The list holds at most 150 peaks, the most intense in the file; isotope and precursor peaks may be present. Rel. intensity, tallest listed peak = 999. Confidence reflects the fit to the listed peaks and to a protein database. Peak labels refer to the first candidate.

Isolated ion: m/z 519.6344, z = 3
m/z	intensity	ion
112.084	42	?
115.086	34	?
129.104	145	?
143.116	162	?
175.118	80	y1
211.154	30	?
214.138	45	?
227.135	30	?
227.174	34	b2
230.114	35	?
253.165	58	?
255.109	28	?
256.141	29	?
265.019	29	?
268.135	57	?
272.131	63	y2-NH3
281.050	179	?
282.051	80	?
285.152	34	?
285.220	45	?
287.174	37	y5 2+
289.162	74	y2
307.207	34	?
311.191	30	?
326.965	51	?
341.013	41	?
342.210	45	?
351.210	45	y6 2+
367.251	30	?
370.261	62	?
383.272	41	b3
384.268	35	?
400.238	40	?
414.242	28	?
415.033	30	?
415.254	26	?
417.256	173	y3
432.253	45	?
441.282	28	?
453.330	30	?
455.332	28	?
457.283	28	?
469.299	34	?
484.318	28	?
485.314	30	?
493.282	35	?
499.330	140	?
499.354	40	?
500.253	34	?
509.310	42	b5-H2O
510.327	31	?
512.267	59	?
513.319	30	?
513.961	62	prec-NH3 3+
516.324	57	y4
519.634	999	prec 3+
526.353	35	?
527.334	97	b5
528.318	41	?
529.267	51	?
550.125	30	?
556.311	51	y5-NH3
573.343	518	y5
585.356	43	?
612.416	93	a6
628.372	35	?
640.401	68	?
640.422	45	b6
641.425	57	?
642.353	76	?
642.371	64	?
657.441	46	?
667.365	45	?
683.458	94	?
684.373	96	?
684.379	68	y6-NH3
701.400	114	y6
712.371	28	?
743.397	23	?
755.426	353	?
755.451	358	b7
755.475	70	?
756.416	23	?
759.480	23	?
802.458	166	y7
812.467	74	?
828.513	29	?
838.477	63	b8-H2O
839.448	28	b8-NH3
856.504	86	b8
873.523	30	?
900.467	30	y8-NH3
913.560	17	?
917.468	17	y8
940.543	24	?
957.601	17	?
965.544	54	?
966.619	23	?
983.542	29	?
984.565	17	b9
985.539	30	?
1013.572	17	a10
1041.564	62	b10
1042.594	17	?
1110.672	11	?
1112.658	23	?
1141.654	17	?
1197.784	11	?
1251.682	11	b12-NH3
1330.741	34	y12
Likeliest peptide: IIRGSLDTQGVKNR, 0.99
Modifications: none; Molecular formula: C65H117N23O21; Monoisotopic mass: 1555.8794 Da; Share of listed intensity explained: 48%; Bond coverage: 11 of 13; Order not fixed by the main ion series: G4-S5

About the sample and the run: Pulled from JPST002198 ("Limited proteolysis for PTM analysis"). Protease for the digest: trypsin. For these measurements the instrument was TripleTOF 5600.